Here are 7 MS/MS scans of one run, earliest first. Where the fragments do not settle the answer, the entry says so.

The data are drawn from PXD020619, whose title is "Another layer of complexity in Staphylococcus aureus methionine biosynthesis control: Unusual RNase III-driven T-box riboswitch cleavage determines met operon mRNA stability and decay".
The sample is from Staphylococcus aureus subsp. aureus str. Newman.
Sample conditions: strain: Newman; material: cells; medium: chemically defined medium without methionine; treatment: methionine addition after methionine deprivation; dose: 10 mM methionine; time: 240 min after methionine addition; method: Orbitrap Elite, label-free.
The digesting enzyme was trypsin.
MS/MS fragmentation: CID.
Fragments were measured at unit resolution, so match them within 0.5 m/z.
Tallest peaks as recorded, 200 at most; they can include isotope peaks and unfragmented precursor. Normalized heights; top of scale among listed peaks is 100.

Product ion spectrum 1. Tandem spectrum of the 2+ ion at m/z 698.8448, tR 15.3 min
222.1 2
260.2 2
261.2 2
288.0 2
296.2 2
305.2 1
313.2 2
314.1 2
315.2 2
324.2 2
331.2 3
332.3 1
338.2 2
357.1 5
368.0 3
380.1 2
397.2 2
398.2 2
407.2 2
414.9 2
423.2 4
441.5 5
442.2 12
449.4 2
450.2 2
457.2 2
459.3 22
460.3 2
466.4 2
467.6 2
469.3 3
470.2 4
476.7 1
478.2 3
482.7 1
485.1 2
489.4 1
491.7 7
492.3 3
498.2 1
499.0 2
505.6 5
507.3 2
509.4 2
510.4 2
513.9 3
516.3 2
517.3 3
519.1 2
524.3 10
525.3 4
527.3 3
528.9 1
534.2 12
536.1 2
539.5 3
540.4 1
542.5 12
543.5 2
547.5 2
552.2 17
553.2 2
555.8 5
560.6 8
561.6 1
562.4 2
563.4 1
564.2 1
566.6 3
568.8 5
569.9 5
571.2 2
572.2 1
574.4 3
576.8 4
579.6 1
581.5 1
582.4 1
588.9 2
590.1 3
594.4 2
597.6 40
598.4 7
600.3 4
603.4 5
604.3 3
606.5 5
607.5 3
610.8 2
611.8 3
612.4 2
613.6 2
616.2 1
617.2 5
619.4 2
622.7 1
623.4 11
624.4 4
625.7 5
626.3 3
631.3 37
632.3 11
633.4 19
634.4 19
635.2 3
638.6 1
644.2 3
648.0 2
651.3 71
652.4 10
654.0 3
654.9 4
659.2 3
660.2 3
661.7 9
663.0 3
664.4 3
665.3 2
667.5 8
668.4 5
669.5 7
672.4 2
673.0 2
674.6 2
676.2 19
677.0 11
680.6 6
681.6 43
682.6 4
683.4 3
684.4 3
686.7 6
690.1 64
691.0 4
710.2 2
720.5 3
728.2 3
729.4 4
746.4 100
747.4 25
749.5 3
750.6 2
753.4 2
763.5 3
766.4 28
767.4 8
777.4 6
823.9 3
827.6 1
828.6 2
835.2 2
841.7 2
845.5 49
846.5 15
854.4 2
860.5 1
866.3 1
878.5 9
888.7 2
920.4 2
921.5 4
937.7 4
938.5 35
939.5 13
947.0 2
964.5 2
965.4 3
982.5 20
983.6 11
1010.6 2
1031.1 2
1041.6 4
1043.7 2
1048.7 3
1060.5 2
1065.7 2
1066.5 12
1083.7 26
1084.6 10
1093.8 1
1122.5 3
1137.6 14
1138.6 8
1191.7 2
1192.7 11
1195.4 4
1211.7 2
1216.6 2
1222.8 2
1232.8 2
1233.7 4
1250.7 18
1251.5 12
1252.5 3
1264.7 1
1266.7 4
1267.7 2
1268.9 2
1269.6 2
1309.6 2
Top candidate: GQQTHVN(deam)GDQALK (high, 99%)
Source protein: Cell envelope-related transcriptional attenuator (NWMN_2211, A0A0H3KIE3); Order not fixed by the main ion series: G1-Q2
Interpreted peaks:
m/z 260.2: y2
m/z 296.2: b3-18
m/z 331.2: y3
m/z 442.2: y4-17
m/z 459.3: y4
m/z 460.3: y4+i
m/z 524.3: a5
m/z 542.5: y10(2+)
m/z 552.2: b5
m/z 553.2: b5+i
m/z 574.4: y5
m/z 597.6: y11-18(2+)
m/z 623.4: a6
m/z 631.3: y6
m/z 632.3: y6+i
m/z 633.4: b6-18
m/z 634.4: b6-17
m/z 635.2: b6-17+i
m/z 651.3: b6
m/z 652.4: b6+i
m/z 690.1: p-18(2+)
m/z 729.4: y7-17
m/z 746.4: y7
m/z 747.4: y7+i
m/z 766.4: b7
m/z 767.4: b7+i
m/z 845.5: y8
m/z 846.5: y8+i
m/z 920.4: b9-18
m/z 921.5: b9-17
m/z 938.5: b9
m/z 939.5: b9+i
m/z 964.5: y9-18
m/z 982.5: y9
m/z 983.6: y9+i
m/z 1066.5: b10
m/z 1083.7: y10
m/z 1084.6: y10+i
m/z 1137.6: b11
m/z 1138.6: b11+i
m/z 1211.7: y11
m/z 1250.7: b12
m/z 1251.5: b12+i

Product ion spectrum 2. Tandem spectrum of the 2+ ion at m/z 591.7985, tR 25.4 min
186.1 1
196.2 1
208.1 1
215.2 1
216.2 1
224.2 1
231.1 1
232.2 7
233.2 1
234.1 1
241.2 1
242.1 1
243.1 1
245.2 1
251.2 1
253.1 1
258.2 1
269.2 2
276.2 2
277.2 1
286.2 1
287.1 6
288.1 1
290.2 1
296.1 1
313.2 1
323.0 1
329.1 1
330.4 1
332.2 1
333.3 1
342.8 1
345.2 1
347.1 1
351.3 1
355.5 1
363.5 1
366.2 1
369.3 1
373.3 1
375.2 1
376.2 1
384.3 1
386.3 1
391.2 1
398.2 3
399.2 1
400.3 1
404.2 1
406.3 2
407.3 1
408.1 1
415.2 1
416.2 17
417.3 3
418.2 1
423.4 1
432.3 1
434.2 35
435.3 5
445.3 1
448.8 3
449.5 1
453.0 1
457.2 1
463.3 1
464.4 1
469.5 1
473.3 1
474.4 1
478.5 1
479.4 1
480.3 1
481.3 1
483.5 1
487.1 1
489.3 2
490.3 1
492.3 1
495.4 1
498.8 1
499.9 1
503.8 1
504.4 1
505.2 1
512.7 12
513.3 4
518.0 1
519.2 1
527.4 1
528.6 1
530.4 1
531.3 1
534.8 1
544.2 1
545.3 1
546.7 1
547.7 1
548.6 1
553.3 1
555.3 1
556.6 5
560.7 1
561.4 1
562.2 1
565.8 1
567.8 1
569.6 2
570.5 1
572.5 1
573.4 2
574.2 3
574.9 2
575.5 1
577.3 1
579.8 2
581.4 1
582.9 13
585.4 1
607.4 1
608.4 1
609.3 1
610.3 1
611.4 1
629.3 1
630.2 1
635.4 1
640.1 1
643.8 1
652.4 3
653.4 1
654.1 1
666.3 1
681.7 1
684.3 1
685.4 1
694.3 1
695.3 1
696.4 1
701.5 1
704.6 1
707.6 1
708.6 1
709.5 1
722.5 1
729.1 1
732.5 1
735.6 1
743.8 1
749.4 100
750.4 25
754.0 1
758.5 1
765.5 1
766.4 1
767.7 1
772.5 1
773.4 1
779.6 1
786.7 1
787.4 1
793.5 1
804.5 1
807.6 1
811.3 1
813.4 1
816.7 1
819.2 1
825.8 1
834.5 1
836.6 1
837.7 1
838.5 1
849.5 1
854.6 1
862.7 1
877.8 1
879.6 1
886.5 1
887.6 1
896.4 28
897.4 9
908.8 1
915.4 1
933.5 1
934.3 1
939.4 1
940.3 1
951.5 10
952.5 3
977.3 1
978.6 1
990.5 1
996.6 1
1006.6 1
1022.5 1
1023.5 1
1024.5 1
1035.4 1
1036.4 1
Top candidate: ASKFPYAAN(deam)GR (high, 98%)
Order not fixed by the main ion series: A7-N9, G10-R11
Interpreted peaks:
m/z 232.2: y2
m/z 287.1: b3
m/z 416.2: b4-18
m/z 434.2: b4
m/z 435.3: b4+i
m/z 448.8: y8(2+)
m/z 489.3: y5
m/z 490.3: y5+i
m/z 512.7: y9(2+)
m/z 513.3: b5-18
m/z 556.6: y10(2+)
m/z 582.9: p-18(2+)
m/z 652.4: y6
m/z 653.4: y6+i
m/z 749.4: y7
m/z 750.4: y7+i
m/z 896.4: y8
m/z 897.4: y8+i
m/z 951.5: b9
m/z 952.5: b9+i

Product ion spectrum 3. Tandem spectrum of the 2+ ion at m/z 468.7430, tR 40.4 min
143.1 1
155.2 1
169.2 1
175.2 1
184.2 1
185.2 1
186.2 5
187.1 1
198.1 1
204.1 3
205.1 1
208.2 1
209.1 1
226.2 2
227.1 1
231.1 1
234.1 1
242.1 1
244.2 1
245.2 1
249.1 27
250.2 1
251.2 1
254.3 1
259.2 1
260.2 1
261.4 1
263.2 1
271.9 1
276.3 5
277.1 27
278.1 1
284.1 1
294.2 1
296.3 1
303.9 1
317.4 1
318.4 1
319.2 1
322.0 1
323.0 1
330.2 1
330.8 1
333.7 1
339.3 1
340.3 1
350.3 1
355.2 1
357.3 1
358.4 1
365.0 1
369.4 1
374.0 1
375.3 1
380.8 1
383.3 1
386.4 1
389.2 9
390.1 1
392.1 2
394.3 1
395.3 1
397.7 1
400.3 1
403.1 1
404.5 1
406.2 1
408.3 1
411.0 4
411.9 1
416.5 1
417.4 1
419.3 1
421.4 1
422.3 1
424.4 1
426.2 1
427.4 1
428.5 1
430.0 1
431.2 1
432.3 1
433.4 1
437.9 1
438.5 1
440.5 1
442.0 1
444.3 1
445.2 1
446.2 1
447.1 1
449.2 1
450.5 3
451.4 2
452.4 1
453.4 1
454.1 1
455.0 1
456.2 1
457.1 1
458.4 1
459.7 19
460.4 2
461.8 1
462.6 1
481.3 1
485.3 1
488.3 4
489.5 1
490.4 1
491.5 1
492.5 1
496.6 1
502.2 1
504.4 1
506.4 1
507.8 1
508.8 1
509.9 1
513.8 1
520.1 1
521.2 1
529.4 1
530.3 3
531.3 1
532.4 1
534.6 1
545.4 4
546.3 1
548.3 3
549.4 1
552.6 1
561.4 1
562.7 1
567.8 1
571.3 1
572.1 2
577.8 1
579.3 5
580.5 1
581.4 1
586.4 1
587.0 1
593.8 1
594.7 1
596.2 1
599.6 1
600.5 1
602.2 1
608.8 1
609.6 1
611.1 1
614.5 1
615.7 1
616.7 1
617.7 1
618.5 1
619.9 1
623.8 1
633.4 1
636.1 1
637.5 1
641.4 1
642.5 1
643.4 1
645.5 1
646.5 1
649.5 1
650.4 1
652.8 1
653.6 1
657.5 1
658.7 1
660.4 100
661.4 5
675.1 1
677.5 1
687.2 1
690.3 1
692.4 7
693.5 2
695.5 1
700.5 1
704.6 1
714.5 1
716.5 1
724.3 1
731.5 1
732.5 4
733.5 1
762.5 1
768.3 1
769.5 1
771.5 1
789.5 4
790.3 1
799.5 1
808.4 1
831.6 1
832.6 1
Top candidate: FEN(deam)GVITR (high, 99%)
Source protein: Uncharacterized protein (NWMN_1631, A0A0H3KH29); Order not fixed by the main ion series: T7-R8
Interpreted peaks:
m/z 249.1: a2
m/z 276.3: y2
m/z 277.1: b2
m/z 389.2: y3
m/z 390.1: y3+i
m/z 392.1: b3
m/z 459.7: p-18(2+)
m/z 488.3: y4
m/z 530.3: b5-18
m/z 531.3: b5-18+i
m/z 545.4: y5
m/z 546.3: y5+i
m/z 548.3: b5
m/z 549.4: b5+i
m/z 660.4: y6
m/z 661.4: b6
m/z 789.5: y7
m/z 790.3: y7+i

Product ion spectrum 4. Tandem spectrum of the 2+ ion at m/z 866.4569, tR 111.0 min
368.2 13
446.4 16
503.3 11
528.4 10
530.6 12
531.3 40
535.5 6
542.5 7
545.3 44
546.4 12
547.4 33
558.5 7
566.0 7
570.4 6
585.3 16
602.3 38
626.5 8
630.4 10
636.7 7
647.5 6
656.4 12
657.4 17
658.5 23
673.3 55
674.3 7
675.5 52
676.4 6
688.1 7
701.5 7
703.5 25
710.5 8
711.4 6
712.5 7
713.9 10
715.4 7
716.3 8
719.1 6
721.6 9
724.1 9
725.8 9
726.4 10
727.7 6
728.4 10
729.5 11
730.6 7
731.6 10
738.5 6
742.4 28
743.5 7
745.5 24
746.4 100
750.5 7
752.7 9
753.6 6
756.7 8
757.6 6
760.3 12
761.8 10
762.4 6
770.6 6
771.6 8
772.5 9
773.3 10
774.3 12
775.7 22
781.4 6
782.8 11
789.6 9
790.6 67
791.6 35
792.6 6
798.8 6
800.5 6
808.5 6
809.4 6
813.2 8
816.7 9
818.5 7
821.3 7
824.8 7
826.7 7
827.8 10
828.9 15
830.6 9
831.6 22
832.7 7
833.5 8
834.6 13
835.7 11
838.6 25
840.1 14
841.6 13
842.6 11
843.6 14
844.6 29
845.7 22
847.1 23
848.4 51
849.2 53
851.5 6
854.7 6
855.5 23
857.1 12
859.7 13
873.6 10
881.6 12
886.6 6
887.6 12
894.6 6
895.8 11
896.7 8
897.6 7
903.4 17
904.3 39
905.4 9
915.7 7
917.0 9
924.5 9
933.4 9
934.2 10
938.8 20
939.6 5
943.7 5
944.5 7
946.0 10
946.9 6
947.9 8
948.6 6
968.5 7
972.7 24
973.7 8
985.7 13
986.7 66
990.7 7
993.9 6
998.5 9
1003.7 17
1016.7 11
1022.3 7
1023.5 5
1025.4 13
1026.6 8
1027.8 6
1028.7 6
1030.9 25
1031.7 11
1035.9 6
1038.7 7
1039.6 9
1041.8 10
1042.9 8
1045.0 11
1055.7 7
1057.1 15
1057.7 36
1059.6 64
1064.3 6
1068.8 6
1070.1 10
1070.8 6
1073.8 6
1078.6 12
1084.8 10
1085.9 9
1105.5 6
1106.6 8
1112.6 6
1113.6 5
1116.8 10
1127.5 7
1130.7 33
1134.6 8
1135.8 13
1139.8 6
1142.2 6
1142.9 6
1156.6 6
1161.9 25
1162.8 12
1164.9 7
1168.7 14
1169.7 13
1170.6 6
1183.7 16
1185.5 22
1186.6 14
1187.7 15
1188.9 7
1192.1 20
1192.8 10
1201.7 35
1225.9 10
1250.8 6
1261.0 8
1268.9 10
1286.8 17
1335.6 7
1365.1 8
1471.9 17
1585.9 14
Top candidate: (+26)-VAGNYAASLLAQTNANK (fairly high, 90%)
Source protein: Probable branched-chain-amino-acid aminotransferase (ilvE, P63512); Order not fixed by the main ion series: V1-N4, N14-A15
Interpreted peaks:
m/z 368.2: b4
m/z 446.4: y4
m/z 503.3: a5
m/z 531.3: b5
m/z 547.4: y5
m/z 585.3: b6-17
m/z 602.3: b6
m/z 656.4: b7-17
m/z 673.3: b7
m/z 674.3: b7+i
m/z 675.5: y6
m/z 676.4: y6+i
m/z 728.4: y7-18
m/z 729.5: y7-17
m/z 742.4: b8-18
m/z 746.4: y7
m/z 760.3: b8
m/z 855.5: b9-18
m/z 859.7: y8
m/z 873.6: b9
m/z 968.5: b10-18
m/z 972.7: y9
m/z 973.7: y9+i
m/z 986.7: b10
m/z 1039.6: b11-18
m/z 1057.7: b11
m/z 1059.6: y10
m/z 1112.6: y11-18
m/z 1130.7: y11
m/z 1168.7: b12-17
m/z 1169.7: b12-17+i
m/z 1201.7: y12
m/z 1286.8: b13
m/z 1471.9: b15
m/z 1585.9: b16

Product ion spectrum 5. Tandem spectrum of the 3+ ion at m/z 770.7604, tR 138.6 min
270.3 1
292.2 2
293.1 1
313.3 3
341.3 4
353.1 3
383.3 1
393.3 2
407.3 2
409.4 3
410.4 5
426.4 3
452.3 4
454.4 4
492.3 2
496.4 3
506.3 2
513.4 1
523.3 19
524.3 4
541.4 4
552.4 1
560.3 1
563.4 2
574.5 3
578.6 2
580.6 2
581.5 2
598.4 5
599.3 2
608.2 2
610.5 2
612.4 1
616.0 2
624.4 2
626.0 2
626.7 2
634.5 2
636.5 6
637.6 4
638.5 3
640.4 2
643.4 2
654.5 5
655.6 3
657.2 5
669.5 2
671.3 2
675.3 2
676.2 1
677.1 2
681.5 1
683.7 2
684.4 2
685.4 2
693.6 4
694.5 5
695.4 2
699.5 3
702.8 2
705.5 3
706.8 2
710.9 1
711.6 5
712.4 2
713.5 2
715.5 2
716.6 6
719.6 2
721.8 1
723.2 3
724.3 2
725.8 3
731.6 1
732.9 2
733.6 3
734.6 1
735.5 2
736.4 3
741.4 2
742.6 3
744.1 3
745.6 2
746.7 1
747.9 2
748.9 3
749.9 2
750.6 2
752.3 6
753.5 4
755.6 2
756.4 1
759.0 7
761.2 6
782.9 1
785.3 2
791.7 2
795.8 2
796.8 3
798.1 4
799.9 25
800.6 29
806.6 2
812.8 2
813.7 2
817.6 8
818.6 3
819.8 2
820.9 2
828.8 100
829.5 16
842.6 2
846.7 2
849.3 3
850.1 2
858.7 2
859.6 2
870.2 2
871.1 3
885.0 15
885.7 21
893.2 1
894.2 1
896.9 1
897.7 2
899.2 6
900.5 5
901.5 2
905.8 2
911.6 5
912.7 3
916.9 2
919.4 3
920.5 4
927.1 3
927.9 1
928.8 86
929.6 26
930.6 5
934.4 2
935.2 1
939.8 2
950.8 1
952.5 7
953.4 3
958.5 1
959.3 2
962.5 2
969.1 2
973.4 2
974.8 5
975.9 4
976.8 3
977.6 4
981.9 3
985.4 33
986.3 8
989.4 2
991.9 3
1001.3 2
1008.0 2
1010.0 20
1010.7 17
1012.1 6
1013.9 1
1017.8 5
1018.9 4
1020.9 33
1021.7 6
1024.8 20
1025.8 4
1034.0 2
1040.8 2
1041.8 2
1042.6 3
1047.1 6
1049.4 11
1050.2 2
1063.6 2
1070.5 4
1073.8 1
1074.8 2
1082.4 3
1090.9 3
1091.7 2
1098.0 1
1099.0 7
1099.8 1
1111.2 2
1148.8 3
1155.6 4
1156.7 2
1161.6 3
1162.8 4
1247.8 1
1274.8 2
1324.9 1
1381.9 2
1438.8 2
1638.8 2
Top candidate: IGVALSIGGPGLIHLLN(deam)GMYDAK (fairly high, 85%)
Source protein: Pyruvate oxidase (poxB, A0A0H3KIX5); Order not fixed by the main ion series: I1-V3, G9-I13, H14-N17, G18-M19, Y20-K23
Interpreted peaks:
m/z 341.3: b4
m/z 454.4: b5
m/z 496.4: y4
m/z 523.3: b6-18
m/z 524.3: b6-18+i
m/z 541.4: b6
m/z 654.5: b7
m/z 684.4: y6
m/z 800.6: y15(2+)
m/z 828.8: y16(2+)
m/z 885.7: y17(2+)
m/z 928.8: y18(2+)
m/z 985.4: y19(2+)
m/z 1020.9: y20(2+)
m/z 1148.8: b13

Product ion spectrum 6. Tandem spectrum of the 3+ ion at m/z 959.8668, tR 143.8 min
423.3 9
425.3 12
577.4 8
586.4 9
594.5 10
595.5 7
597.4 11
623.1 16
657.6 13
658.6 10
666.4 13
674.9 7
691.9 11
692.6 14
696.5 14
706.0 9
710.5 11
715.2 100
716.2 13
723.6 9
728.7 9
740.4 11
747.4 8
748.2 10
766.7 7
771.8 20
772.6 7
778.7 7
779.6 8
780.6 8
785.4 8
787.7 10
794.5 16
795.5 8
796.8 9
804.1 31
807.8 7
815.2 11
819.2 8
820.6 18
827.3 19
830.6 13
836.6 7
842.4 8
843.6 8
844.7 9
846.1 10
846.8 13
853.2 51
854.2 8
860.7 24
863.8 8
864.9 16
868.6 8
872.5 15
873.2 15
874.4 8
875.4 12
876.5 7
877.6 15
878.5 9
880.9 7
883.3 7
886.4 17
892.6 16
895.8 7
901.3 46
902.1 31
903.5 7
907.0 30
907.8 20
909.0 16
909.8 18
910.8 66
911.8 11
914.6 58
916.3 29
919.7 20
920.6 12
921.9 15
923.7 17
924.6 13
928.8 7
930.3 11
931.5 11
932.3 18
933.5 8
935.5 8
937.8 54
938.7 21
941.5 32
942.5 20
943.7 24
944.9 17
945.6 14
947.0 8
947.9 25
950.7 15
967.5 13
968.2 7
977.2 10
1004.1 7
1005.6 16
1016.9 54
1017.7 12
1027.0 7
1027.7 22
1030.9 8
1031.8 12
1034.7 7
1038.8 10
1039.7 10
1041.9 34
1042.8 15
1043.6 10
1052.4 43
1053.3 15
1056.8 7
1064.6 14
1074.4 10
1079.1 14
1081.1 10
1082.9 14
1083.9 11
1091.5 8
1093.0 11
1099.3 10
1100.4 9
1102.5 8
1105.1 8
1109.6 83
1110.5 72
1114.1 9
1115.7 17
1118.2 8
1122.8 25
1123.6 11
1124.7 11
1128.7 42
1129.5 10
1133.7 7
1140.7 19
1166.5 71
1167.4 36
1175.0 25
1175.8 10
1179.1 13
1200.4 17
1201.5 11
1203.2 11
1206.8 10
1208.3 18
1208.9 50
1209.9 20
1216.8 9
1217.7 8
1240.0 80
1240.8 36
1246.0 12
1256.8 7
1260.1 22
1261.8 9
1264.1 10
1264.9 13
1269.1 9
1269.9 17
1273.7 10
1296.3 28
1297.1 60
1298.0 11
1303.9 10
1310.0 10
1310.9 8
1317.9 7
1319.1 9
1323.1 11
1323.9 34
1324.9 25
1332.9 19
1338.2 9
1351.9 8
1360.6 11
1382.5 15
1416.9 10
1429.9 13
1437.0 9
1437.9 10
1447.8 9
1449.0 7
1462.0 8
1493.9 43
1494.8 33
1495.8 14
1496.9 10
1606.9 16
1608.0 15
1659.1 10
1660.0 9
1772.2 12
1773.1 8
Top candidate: GVQLM(ox)LDAVIDYLPSPLDVKPIIGHR as its M+2 isotope (high, 99%)
Source protein: Elongation factor G (fusA, A6QEJ9); Order not fixed by the main ion series: G1-V2, V9-I10, Y12-L13, P14-L17, P21-R26
Interpreted peaks:
m/z 577.4: y5-18
m/z 692.6: y6
m/z 715.2: y13(2+)
m/z 820.6: y7
m/z 853.2: y15(2+)
m/z 910.8: y16(2+)
m/z 919.7: y8
m/z 920.6: y8+i
m/z 1016.9: y18(2+)
m/z 1034.7: y9
m/z 1052.4: y19(2+)
m/z 1109.6: y20(2+)
m/z 1166.5: y21(2+)
m/z 1240.0: y22(2+)
m/z 1296.3: y23(2+)
m/z 1360.6: y24(2+)
m/z 1447.8: b13
m/z 1449.0: b13+i

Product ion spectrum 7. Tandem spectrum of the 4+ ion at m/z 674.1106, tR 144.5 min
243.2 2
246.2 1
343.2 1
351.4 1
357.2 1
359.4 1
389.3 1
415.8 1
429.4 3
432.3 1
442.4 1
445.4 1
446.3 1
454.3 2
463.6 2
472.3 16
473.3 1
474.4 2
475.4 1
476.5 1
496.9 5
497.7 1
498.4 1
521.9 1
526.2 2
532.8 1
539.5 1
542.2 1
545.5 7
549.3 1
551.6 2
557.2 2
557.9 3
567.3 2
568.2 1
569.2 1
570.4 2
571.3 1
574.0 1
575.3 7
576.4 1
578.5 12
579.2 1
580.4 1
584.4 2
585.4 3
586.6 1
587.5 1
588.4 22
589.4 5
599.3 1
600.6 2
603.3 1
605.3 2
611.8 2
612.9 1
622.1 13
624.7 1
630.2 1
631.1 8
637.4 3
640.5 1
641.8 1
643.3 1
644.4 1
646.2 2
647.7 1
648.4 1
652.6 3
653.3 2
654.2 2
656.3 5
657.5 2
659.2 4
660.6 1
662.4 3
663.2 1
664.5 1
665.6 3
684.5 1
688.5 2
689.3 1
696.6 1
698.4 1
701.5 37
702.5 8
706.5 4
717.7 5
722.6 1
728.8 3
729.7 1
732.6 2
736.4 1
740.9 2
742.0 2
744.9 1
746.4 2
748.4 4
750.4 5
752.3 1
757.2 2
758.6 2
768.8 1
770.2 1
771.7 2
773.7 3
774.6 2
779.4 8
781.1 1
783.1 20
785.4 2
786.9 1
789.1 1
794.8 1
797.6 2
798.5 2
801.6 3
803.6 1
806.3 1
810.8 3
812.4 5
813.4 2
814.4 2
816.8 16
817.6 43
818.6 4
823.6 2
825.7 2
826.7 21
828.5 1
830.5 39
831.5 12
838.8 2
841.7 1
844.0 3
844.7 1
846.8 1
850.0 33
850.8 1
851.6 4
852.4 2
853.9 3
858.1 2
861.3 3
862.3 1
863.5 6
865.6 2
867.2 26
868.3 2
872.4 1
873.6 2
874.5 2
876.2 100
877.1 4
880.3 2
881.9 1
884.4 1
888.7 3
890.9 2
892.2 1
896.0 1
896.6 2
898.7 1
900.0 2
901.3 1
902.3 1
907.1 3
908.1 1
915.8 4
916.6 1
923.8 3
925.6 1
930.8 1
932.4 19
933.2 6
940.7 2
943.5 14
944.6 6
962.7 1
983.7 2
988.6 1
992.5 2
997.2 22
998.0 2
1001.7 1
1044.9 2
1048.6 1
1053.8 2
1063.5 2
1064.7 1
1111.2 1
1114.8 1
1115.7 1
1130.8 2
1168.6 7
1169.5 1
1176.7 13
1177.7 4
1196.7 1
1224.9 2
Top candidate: (cam)-ANHEQIIEAIKEMSVLELNDLVK (low, 45%) / ANH(cam)EQIIEAIKEMSVLELNDLVK (very low, 20%) / ANHE(cam)QIIEAIKEMSVLELNDLVK (very low, 5%)
The peaks do not settle the modification site.
Interpreted peaks, assuming the first:
m/z 243.2: b2
m/z 472.3: y8(2+)
m/z 474.4: y4
m/z 475.4: y4+i
m/z 570.4: y5-18
m/z 588.4: y5
m/z 589.4: y5+i
m/z 622.1: b16(3+) or y11-18(2+)
m/z 637.4: b5
m/z 701.5: y6
m/z 702.5: y6+i
m/z 750.4: b6
m/z 779.4: b20(3+)
m/z 783.1: b13(2+)
m/z 816.8: b21(3+)
m/z 817.6: b14-18(2+)
m/z 826.7: b14(2+)
m/z 830.5: y7
m/z 831.5: y7+i
m/z 850.0: b22(3+)
m/z 851.6: y15(2+)
m/z 863.5: b7
m/z 867.2: b15-18(2+)
m/z 876.2: b15(2+)
m/z 932.4: b16(2+)
m/z 943.5: y8
m/z 944.6: y8+i
m/z 997.2: b17(2+)
m/z 1063.5: b9
m/z 1064.7: b9+i
m/z 1176.7: b10
m/z 1177.7: b10+i